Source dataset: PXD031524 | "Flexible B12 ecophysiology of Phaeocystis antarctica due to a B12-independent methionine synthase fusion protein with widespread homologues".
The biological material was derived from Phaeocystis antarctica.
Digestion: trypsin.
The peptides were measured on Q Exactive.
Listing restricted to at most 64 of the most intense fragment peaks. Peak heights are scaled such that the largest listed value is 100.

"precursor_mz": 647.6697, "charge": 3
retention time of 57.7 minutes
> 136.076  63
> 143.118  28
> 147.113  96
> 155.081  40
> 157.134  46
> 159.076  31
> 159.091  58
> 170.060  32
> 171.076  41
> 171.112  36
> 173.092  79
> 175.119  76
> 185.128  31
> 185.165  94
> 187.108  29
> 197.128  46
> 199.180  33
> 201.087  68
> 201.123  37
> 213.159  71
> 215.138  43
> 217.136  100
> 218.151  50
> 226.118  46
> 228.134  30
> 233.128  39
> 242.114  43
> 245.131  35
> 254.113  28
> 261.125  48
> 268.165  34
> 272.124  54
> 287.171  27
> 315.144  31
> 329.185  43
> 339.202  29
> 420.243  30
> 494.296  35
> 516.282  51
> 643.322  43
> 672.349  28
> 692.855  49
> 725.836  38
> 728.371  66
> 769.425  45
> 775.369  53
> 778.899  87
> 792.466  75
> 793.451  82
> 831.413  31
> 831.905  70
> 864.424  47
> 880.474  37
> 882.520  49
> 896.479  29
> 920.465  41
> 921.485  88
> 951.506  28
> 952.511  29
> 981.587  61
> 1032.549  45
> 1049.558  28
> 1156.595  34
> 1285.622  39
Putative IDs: {"EAALTAVEEAQRPLDEAK": 0.99}
Mods: none
Molecular formula: C82H137N23O31
Monoisotopic mass: 1939.9851 Da
Intensity explained: 25%
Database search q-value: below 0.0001
Protein: Uncharacterized protein (PANT1444_LOCUS7239, A0A7S0ED97)
Organism: Phaeocystis antarctica
Order not fixed by the main ion series: E1-A2, E9-R12, P13-E16
Interpreted peaks:
147.113 → y1
173.092 → a2
201.087 → b2
201.123 → y2-NH3
218.151 → y2
254.113 → b3-H2O
272.124 → b3
329.185 → y3-H2O
643.322 → y11++
672.349 → y6
692.855 → y12++
728.371 → y13++
778.899 → y14++
1156.595 → y10